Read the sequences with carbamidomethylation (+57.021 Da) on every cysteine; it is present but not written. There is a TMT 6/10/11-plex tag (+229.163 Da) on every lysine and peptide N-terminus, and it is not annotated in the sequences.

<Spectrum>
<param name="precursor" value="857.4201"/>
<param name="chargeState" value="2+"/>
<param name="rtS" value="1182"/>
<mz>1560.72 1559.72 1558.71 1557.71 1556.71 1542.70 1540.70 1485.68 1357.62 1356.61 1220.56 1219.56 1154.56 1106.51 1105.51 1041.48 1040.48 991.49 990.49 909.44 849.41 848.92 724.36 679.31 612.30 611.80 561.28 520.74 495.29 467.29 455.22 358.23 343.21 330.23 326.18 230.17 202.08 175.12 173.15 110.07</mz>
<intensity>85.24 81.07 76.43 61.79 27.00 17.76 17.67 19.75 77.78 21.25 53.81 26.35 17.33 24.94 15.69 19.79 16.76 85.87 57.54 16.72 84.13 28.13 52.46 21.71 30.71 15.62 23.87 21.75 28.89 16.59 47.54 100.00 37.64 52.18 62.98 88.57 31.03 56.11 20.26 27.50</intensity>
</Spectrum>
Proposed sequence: QHNDANMISMPAR (99%)
Formula: C67[13C]4H117N22[15N]O22S2; Share of listed intensity explained: 50%; Backbone bonds with an ion: 9 of 12; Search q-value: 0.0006
Marked peaks:
imm. H: 110.07
y1: 175.12
whole tag: 230.17
y3-17: 326.18
a1: 330.23
y3: 343.21
b1: 358.23
b6^2+: 455.22
a2: 467.29
b2: 495.29
b7^2+: 520.74
y5: 561.28
b9-18^2+: 611.80
b4: 724.36
precursor-17^2+: 848.92
b6: 909.44
y9: 990.49
b7: 1040.48
b7 iso1: 1041.48
y10: 1105.51
y11: 1219.56
y12: 1356.61

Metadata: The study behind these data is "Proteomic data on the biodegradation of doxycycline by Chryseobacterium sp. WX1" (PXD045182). This sample is of Chryseobacterium sp. P567 origin. Experimental condition: strain: WX1; material: cells; time: 24 h; medium: doxycycline degradation medium. Enzyme used for proteolysis: trypsin. Mass spectrometer: Orbitrap Exploris 480. Fragmentation method: HCD.